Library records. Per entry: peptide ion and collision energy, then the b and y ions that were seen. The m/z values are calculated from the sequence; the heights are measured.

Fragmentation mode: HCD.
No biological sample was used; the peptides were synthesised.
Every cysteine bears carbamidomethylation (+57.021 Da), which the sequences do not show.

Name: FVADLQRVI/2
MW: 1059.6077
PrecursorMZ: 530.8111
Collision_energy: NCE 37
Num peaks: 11
132.1019 20 y1
247.1441 220 b2
318.1812 20 b3
387.2714 70 y3
433.2082 10 b4
515.3300 170 y4
628.4141 529 y5
743.4410 260 y6
814.4781 999 y7
830.4519 10 b7
913.5466 100 y8

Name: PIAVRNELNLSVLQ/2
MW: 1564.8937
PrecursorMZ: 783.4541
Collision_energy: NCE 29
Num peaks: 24
147.0764 558 y1
211.1441 206 b2
260.1605 676 y2
282.1812 206 b3
359.2289 59 y3
381.2496 59 b4
390.7218 29 b7²⁺
446.2609 59 y4
447.2638 59 b8²⁺
504.2853 999 b9²⁺
537.3508 59 b5
560.8273 735 b10²⁺
604.3433 970 b11²⁺
651.3937 59 b6
653.8775 235 b12²⁺
710.4196 118 b13²⁺
780.4363 176 b7
893.5203 323 b8
1007.5632 411 b9
1120.6473 382 b10
1207.6793 411 b11
1306.7478 823 b12
1355.7642 88 y12
1419.8318 235 b13

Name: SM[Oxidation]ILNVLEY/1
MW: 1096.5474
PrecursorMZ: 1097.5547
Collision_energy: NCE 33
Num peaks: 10
182.0812 10 y1
235.0747 969 b2
311.1237 20 y2
348.1588 999 b3
424.2078 20 y3
461.2428 290 b4
575.2858 200 b5
674.3542 400 b6
787.4382 40 b7
916.4808 10 b8

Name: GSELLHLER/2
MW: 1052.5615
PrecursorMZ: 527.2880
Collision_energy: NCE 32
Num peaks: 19
145.0608 120 b2
175.1190 180 y1
274.1034 390 b3
277.6559 240 y4²⁺
304.1616 120 y2
334.1979 140 y5²⁺
387.1874 190 b4
390.7400 160 y6²⁺
417.2456 310 y3
455.2613 110 y7²⁺
498.7773 120 y8²⁺
500.2715 30 b5
554.3045 999 y4
637.3304 50 b6
667.3886 709 y5
750.4145 30 b7
780.4727 270 y6
879.4570 20 b8
909.5153 100 y7

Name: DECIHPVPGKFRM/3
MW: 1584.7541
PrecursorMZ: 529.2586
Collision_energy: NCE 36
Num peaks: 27
150.0583 729 y1
245.0768 400 b2
291.1650 20 y4²⁺
306.1594 30 y2
319.6758 20 y5²⁺
328.1288 30 b5²⁺
368.2021 999 y6²⁺
376.6552 20 b6²⁺
405.1075 250 b3
417.7364 50 y7²⁺
426.1895 20 b7²⁺
453.2278 200 y3
466.2628 240 y8²⁺
518.1915 20 b4
534.7922 519 y9²⁺
581.3228 80 y4
591.3342 70 y10²⁺
638.3443 300 y5
655.2504 120 b5
671.3495 470 y11²⁺
735.3970 929 y6
735.8708 50 y12²⁺
752.3032 50 b6
834.4655 70 y7
851.3716 60 b7
931.5182 549 y8
1068.5771 30 y9

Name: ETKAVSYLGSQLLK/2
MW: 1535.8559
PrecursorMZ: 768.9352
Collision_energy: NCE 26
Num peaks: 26
147.1128 100 y1
231.0975 10 b2
260.1969 120 y2
359.1925 120 b3
373.2809 50 y3
430.2296 300 b4
529.2980 310 b5
582.7984 10 b11²⁺
588.3715 80 y5
616.3301 50 b6
639.3405 10 b12²⁺
645.3930 360 y6
653.8901 470 y12²⁺
704.4139 230 y13²⁺
758.4771 240 y7
779.3934 50 b7
892.4775 50 b8
921.5404 250 y8
949.4989 20 b9
1008.5724 999 y9
1107.6409 529 y10
1164.5895 30 b11
1178.6780 450 y11
1277.6736 50 b12
1306.7729 40 y12
1390.7577 30 b13

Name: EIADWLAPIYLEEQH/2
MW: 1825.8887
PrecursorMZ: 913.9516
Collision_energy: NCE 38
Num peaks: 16
156.0768 999 y1
243.1339 779 b2
284.1353 250 y2
314.1711 240 b3
413.1779 390 y3
429.1980 420 b4
542.2205 400 y4
615.2773 220 b5
655.3046 360 y5
728.3614 60 b6
799.3985 30 b7
818.3679 310 y6
931.4520 50 y7
1028.5048 400 y8
1099.5419 180 y9
1212.6259 50 y10